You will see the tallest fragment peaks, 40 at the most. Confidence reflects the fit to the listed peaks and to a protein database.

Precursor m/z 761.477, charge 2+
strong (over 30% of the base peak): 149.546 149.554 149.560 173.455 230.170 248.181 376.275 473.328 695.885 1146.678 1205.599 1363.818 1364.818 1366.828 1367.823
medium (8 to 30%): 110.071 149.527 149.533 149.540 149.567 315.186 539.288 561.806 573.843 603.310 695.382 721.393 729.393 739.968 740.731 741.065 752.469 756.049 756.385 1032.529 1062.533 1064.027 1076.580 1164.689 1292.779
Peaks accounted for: 230.170 (intact tag); 376.275 (y1); 573.843 (b6^2); 603.310 (y3-17); 721.393 (y4); 752.469 (parent-18^2); 1146.678 (b6)
Best match: (tmt)-TK(tmt)LTEDK(tmt)
Chance of being right: 0.85
Modified residues: a TMT 6/10/11-plex tag on the N-terminus, a TMT 6/10/11-plex tag on K2 and a TMT 6/10/11-plex tag on K7; Molecular formula: C59[13C]12H123N12[15N]3O20; Theoretical neutral mass: 1520.9382 Da; Matched intensity: 23%; Cleavages seen: 2 of 6; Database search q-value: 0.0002; Protein match: EF-hand calcium-binding domain-containing protein 6 (EFCAB6, Q5THR3); Protein positions: 606-612; Measured neutral mass: 1520.939 Da; Order not fixed by the main ion series: T1-L3, T4-D6

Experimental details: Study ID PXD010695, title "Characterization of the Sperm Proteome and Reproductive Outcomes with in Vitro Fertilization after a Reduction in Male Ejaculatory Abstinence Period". The sample originates from Homo sapiens. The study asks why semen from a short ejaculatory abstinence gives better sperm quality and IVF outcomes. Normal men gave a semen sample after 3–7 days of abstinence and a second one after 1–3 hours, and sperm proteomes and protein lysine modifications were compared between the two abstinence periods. Sample details: material: sperm from semen; clinical group: normal. The peptides result from digestion with trypsin. Note that the data were acquired on Orbitrap Fusion with HCD fragmentation.